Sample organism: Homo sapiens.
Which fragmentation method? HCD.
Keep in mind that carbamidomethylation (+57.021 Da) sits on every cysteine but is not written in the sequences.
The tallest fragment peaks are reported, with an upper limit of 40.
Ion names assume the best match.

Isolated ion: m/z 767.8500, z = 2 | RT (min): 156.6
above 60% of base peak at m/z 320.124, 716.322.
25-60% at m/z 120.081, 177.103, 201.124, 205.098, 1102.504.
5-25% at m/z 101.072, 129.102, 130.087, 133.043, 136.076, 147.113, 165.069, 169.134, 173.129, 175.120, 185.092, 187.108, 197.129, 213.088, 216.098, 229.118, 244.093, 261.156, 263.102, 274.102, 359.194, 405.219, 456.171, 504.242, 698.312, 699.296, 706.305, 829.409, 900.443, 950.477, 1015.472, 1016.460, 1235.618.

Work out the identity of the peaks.
  147.113 y_1
  261.156 y_2
  504.242 y_4
  716.322 y_6
  829.409 y_7
  900.443 y_8
  1015.472 y_9
  1102.504 y_10
  205.098 b_2
  320.124 b_3
  706.305 b_7
  129.102 y_1-H2O
  130.087 y_1-NH3
  698.312 y_6-H2O
  699.296 y_6-NH3
  177.103 a_2
  173.129 int(LS-CO)
  185.092 int(PD-CO)
  201.124 int(LS)
  213.088 int(PD)
  216.098 int(NE-CO)
  229.118 int(DL)
  244.093 int(NE)
  263.102 int(FD)
  274.102 int(SDA)
  456.171 int(PDNE)
  120.081 immonium F

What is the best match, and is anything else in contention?
GFDLSDALPDNENK
Probability: 99%